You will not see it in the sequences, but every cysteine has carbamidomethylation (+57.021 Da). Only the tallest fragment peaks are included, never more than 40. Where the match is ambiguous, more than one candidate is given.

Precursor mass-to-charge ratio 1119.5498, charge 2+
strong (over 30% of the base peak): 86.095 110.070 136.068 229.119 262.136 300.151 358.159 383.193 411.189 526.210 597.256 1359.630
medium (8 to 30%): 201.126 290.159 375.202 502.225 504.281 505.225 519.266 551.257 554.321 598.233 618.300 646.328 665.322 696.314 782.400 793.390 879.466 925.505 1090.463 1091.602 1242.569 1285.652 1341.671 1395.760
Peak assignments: 86.095 imm L/I; 110.070 imm H; 229.119 internal ID; 262.136 y2; 300.151 internal DAI; 358.159 internal IDE; 383.193 a4; 411.189 b4; 505.225 internal FIDE; 526.210 b5; 597.256 b6; 696.314 b7; 1090.463 b10; 1091.602 y9; 1242.569 b12-18; 1285.652 y11; 1359.630 b13
Peptide: [-17.0265]-QDAIDAVEQHGIVFIDEIDK
Match confidence: fairly high, 90%
Mods: cyclisation to pyroglutamate on the N-terminus | Molecular formula: C99H152N24O35 | Error: -0.1 ppm | Matched intensity: 64% | Bonds covered: 9 of 19 | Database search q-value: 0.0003 | Species: Escherichia coli

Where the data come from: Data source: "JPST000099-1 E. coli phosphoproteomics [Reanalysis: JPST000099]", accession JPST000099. The sample analysed here came from Escherichia coli. Proteolysis was carried out with trypsin. Instrument of acquisition: TripleTOF 5600.